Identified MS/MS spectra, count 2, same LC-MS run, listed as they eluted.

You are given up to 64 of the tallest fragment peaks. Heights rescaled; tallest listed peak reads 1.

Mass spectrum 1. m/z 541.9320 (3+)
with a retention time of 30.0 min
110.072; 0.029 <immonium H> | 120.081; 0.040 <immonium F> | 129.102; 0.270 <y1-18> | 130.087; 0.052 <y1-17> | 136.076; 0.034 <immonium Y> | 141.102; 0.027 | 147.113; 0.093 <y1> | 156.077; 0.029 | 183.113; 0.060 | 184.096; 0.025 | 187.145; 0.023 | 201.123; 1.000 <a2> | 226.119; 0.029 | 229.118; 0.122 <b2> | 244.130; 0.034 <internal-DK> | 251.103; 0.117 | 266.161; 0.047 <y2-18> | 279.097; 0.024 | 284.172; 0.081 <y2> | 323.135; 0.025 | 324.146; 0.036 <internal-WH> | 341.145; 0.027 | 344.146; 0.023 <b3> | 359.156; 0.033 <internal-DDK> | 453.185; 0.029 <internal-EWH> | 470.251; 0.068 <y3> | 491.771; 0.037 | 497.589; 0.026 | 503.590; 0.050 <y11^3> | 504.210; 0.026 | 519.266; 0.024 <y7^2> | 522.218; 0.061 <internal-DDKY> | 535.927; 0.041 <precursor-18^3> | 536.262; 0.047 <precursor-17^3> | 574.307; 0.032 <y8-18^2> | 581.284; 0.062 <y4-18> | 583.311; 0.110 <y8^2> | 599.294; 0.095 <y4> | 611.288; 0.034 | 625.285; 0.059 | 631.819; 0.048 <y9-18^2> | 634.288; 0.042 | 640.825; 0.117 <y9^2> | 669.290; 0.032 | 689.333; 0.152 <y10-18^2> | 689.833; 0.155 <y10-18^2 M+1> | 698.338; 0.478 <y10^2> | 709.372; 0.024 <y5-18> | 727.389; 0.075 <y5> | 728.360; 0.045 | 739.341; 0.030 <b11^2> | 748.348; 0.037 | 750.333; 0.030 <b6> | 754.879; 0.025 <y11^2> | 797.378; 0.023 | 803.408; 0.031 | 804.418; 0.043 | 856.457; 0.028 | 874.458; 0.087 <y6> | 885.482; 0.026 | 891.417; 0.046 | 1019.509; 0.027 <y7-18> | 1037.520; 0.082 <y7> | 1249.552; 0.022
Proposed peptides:
  DLDDKYFKEWHK [0.99]
Theoretical neutral mass: 1622.7729 Da
Matched intensity: 80%
Residues whose order the peaks leave open: none

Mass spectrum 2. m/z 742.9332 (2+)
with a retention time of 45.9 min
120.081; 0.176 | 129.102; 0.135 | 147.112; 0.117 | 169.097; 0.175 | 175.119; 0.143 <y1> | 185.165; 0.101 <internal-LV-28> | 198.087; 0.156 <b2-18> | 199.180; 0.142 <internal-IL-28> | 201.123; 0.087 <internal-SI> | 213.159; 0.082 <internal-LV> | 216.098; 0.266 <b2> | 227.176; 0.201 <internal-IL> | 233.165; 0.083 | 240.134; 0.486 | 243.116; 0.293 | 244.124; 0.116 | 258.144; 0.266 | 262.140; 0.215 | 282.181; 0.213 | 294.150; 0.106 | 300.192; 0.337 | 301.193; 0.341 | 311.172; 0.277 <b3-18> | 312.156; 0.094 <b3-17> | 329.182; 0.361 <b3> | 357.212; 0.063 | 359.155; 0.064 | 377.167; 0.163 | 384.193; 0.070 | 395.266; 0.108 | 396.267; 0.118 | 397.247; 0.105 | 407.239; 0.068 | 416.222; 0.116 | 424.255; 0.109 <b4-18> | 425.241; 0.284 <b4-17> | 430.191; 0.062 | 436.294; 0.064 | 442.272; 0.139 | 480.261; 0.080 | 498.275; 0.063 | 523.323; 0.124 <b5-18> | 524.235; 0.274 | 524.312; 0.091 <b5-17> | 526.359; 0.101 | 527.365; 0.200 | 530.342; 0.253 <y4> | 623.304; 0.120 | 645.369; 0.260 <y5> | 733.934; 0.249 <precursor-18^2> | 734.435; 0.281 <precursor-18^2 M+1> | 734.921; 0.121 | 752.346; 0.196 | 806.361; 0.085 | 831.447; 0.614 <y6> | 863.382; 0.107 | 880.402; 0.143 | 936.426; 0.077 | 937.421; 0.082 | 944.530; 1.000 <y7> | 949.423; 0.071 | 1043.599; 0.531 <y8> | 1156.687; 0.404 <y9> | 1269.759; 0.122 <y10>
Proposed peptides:
  QSILVLWDINKR [0.99]
Theoretical neutral mass: 1483.8511 Da
Matched intensity: 51%
Residues whose order the peaks leave open: Q1-S2, I9-K11

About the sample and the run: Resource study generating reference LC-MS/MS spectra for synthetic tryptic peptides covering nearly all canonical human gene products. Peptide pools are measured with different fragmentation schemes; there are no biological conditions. Experimental condition: run type: standard. Spectra were acquired by HCD fragmentation. The peptides are synthetic standards.